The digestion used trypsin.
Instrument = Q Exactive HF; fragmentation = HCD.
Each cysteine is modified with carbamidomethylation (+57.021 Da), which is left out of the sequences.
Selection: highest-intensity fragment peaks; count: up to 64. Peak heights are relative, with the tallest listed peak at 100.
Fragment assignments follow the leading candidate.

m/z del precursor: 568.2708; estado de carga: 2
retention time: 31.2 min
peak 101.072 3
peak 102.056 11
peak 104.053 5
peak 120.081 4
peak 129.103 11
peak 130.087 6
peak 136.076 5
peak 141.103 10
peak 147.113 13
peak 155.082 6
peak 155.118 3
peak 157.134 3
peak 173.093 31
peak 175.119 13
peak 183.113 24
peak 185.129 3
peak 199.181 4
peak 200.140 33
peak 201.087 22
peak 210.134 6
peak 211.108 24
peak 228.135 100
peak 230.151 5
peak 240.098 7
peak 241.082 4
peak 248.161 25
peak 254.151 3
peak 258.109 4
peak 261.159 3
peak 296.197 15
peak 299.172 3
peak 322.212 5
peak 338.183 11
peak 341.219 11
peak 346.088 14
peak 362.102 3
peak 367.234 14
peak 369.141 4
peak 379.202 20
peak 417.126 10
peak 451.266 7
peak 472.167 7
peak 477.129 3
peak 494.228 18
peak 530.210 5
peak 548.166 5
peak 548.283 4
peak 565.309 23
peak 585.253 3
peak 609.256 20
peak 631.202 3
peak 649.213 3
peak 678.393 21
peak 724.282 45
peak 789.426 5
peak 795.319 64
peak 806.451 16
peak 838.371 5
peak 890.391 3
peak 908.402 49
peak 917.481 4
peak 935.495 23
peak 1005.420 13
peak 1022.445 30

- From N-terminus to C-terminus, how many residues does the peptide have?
  Residues: 10.

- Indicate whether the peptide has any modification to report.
  No reportable modification.

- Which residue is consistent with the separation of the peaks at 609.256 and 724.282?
  The distance between the peaks is 115.026, which fits the residue mass of aspartate (D), 115.027.

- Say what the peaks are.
  147.113 y1 +K, 248.161 y2 +T, 379.202 y3 +M, 494.228 y4 +D, 609.256 y5 +D, 724.282 y6 +D, 795.319 y7 +A, 908.402 y8 +L, 1022.445 y9 +N, 228.135 b2 +IN, 341.219 b3 +L, 129.103 y1-H2O, 130.087 y1-NH3, 230.151 y2-H2O, 890.391 y8-H2O, 1005.420 y9-NH3, 211.108 b2-NH3, 200.140 a2, 157.134 int(LA-CO), 185.129 int(LA), 299.172 int(NLA), 346.088 int(DDD), 362.102 int(DDM), 417.126 int(ADDD), 477.129 int(DDDM), 104.053 imm M

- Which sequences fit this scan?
  INLADDDMTK (prob. 99%)

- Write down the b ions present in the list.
  b2 and b3.

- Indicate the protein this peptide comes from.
  Protein disulfide-isomerase (LOC116295368, A0A6P8I2E5, Actinia tenebrosa), residues 314 to 323.

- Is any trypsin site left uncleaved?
  None.